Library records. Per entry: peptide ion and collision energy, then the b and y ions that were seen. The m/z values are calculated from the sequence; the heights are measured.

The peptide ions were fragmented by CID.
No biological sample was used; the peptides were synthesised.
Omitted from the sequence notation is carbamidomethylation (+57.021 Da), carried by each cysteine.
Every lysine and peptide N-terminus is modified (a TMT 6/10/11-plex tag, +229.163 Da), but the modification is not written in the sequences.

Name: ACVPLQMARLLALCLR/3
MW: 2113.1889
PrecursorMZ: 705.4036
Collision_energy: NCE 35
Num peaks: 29
288.203 37 y2
301.207 100 b1
448.234 100 y3
461.238 350 b2
507.816 37 y8^2+
543.334 50 y9^2+
560.306 799 b3
561.318 375 y4
608.854 137 y10^2+
628.844 362 b9^2+
632.355 412 y5
657.359 75 b4
672.884 150 y11^2+
685.386 250 b10^2+
729.426 37 y12^2+
741.928 262 b11^2+
745.439 412 y6
770.443 287 b5
777.447 999 b12^2+
777.952 387 y13^2+
827.486 212 y14^2+
833.989 687 b13^2+
858.523 450 y7
898.502 300 b6
907.502 662 y15^2+
914.004 687 b14^2+
970.546 350 b15^2+
1029.542 75 b7
1100.579 62 b8

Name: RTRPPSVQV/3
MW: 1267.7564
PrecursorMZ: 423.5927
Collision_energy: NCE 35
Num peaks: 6
322.214 156 b3^2+
370.740 94 b4^2+
462.782 187 b6^2+
512.317 531 b7^2+
576.346 999 b8^2+
626.351 62 y6

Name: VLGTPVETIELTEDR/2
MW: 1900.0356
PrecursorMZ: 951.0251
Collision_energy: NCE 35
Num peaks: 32
290.146 80 y2
329.239 480 b1
442.323 310 b2
488.751 30 y8^2+
499.344 280 b3
520.236 40 y4
600.392 579 b4
602.806 50 y10^2+
633.320 270 y5
651.333 50 y11^2+
697.445 30 b5
701.857 60 y12^2+
730.367 30 y13^2+
762.363 70 y6
786.909 80 y14^2+
796.513 110 b6
875.447 100 y7
925.556 300 b7
976.495 220 y8
1026.603 120 b8
1105.537 110 y9
1139.687 120 b9
1204.606 70 y10
1268.730 310 b10
1301.658 999 y11
1381.814 50 b11
1402.706 190 y12
1459.728 370 y13
1482.862 50 b12
1572.812 460 y14
1611.904 60 b13
1726.931 260 b14

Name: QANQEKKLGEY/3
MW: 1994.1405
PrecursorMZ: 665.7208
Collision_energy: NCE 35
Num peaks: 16
358.229 243 b1
429.266 135 b2
481.229 27 y4
543.309 918 b3
579.338 162 b6^2+
598.376 918 y6^2+
671.367 135 b4
726.927 162 y8^2+
757.967 81 b7^2+
783.948 324 y9^2+
800.410 351 b5
819.467 999 y10^2+
838.487 270 y5
843.019 108 b9^2+
1157.668 27 b6
1685.031 54 b9

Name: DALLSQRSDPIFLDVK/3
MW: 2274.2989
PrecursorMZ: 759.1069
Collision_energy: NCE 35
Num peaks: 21
345.197 20 b1
376.276 30 y1
475.344 90 y2
482.307 10 y6^2+
507.301 20 b7^2+
529.318 20 b3
590.371 30 y3
608.330 999 b9^2+
642.402 30 b4
703.455 20 y4
713.399 20 b11^2+
729.434 10 b5
786.933 20 b12^2+
843.475 20 b13^2+
850.524 20 y5
900.988 160 b14^2+
950.523 20 b15^2+
966.062 20 y15^2+
1060.660 370 y7
1175.687 10 y8
1215.653 10 b9

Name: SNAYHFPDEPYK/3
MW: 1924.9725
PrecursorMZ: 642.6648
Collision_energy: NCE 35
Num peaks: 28
270.173 20 y2^2+
318.700 40 y3^2+
376.276 160 y1
383.221 10 y4^2+
401.706 999 b5^2+
431.245 10 b2
440.734 10 y5^2+
475.240 430 b6^2+
489.261 370 y6^2+
502.282 80 b3
523.766 40 b7^2+
539.339 70 y2
562.795 320 y7^2+
581.280 350 b8^2+
631.324 140 y8^2+
636.392 390 y3
665.346 490 b4
694.328 30 b10^2+
712.856 20 y9^2+
748.375 40 y10^2+
765.434 210 y4
775.859 40 b11^2+
802.405 350 b5
805.396 50 y11^2+
880.461 70 y5
949.473 360 b6
977.514 699 y6
1124.583 40 y7

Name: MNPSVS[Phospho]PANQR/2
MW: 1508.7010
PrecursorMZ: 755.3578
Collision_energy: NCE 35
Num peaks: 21
303.178 30 y2
361.211 70 b1
376.658 40 y6^2+
417.220 50 y3
469.708 40 y8^2+
475.254 190 b2
488.258 30 y4
572.306 20 b3
575.256 20 y10^2+
585.310 999 y5
659.338 80 b4
758.407 20 b5
851.377 10 y7
925.405 20 b6
938.409 60 y8
1022.458 10 b7
1035.462 90 y9
1093.495 40 b8
1149.505 20 y10
1207.538 30 b9
1335.597 20 b10